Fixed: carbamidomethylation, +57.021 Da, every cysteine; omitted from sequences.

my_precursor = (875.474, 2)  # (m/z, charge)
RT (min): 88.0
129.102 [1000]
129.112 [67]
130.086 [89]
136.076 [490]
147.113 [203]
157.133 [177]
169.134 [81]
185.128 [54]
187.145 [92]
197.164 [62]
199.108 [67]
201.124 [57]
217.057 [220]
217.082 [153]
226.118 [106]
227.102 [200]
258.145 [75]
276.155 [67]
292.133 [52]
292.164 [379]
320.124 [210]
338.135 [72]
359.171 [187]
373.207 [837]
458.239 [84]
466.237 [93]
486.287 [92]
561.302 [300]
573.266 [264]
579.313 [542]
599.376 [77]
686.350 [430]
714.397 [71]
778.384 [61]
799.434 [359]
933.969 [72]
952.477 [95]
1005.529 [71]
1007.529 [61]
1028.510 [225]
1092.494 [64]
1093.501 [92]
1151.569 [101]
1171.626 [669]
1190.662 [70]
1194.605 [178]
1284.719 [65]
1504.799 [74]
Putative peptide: unidentified

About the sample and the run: The sample derives from Streptococcus mutans serotype C. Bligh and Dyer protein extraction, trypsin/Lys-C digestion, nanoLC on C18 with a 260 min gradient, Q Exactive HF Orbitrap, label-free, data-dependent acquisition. The digestion used trypsin. MS used: Q Exactive HF.